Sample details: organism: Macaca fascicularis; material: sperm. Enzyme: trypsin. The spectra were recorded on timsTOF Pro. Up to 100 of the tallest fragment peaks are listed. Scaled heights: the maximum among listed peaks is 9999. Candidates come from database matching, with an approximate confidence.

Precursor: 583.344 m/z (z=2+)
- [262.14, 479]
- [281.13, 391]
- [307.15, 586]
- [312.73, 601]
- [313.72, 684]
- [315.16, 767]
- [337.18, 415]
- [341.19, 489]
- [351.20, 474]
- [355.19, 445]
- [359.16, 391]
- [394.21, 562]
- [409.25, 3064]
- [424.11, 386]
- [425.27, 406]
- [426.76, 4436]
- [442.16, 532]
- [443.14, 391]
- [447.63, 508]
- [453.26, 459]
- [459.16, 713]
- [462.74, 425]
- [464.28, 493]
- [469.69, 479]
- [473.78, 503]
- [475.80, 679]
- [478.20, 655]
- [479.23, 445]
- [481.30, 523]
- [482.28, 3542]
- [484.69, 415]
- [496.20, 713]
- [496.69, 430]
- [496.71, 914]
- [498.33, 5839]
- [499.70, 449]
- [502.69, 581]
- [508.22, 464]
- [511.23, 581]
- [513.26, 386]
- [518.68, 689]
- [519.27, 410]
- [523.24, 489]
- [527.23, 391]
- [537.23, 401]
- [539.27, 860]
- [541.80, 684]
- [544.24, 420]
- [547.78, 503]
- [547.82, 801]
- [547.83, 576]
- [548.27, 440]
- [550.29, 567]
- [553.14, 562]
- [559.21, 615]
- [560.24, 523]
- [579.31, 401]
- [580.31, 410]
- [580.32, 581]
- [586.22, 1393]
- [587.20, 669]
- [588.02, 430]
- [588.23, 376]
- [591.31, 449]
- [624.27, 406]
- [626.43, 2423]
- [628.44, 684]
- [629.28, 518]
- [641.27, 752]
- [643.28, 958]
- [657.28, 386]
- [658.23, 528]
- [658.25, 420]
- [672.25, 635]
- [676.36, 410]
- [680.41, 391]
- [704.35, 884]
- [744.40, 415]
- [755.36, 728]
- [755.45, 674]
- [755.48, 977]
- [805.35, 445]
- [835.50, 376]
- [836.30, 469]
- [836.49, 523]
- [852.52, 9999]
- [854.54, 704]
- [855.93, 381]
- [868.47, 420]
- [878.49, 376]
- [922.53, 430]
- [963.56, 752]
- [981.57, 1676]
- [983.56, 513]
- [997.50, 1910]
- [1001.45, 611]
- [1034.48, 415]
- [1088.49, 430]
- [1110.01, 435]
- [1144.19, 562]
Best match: ALEPEKPLLR (0.99)
Modified residues: none | Monoisotopic mass: 1164.6867 Da | Intensity explained: 39% | Neutral mass: 1164.673 Da | Cleavage: one end was not made by the enzyme
Identified fragments:
m/z 313.72: y5++
m/z 426.76: y7++
m/z 481.30: y4-NH3
m/z 482.28: y8-H2O++
m/z 498.33: y4
m/z 547.83: y9++
m/z 626.43: y5
m/z 755.48: y6
m/z 835.50: y7-NH3
m/z 852.52: y7
m/z 878.49: b8
m/z 963.56: y8-H2O
m/z 981.57: y8